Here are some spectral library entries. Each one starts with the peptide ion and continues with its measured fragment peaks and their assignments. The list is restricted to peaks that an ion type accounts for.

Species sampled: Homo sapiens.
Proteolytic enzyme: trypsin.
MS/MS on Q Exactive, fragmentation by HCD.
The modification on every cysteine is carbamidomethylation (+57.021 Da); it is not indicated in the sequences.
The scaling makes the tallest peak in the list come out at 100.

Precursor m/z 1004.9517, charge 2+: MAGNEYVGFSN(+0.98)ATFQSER
175.12 6 y1
203.09 4 b2
244.10 4 internal NE
301.12 6 internal GNE
391.20 7 y3
486.18 7 b5-NH3
503.20 9 b5
519.26 5 y4
649.24 8 b6-NH3
748.30 5 b7-NH3
765.33 4 b7
767.37 8 y6
838.41 36 y7
953.44 22 y8
1040.47 41 y9
1187.55 19 y10
1226.55 4 y11-H2O
1227.52 5 y11-NH3
1244.57 100 y11
1343.64 41 y12
1506.68 24 y13
Probability: 0.99

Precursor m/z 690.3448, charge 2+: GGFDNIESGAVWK
102.06 13 immonium E
120.08 98 immonium F
129.10 100 y1-H2O
130.09 9 y1-NH3
147.11 22 y1
333.19 32 y2
377.15 13 b4
647.36 22 y6
758.39 10 y7-H2O
776.40 47 y7
889.48 16 y8
1003.52 10 y9
1118.56 12 y10
Probability: 0.99

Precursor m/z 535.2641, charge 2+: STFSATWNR
74.06 9 immonium T
112.09 7 immonium R-NH3
120.08 100 immonium F
158.09 17 y1-NH3
161.10 14 a2
175.12 82 y1
189.09 13 b2
318.15 7 b3-H2O
576.29 15 y4
647.33 18 y5
734.36 34 y6
881.44 18 y7
Probability: 0.99

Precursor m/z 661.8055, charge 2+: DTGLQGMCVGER
101.07 19 immonium Q
102.06 8 immonium E
175.12 17 y1
189.09 60 a2
199.07 13 b2-H2O
256.10 56 b3-H2O
274.11 44 b3
359.20 17 a4
361.19 25 y3
387.19 14 b4
459.71 14 y8-H2O++
620.29 22 y5
751.34 15 y6
808.35 100 y7
919.39 20 y8-NH3
936.41 67 y8
Probability: 0.99

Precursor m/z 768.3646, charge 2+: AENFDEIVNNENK
120.08 37 immonium F
129.10 100 y1-H2O
130.09 35 y1-NH3
147.11 83 y1
173.09 34 a2
201.09 52 b2
261.16 25 y2
618.29 58 y5
717.37 62 y6
759.37 32 parent-H2O++
830.45 42 y7
959.48 31 y8
1074.52 64 y9
1221.59 73 y10
Probability: 0.99

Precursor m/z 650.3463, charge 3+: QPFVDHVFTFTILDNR
175.12 16 y1
187.15 21 internal TI-CO
197.13 27 internal TI-H2O
215.14 13 internal TI
226.12 16 b2
289.16 97 y2
353.67 38 b6-H2O++
354.17 20 b6-NH3++
403.21 21 b7-H2O++
404.19 32 y3
517.28 99 y4
569.29 23 b5-H2O
630.37 56 y5
706.34 48 b6-H2O
731.41 100 y6
805.40 18 b7-H2O
806.39 40 b7-NH3
878.48 49 y7
953.46 25 b8-NH3
979.52 46 y8
1054.50 23 b9-NH3
1126.61 50 y9
Probability: 0.99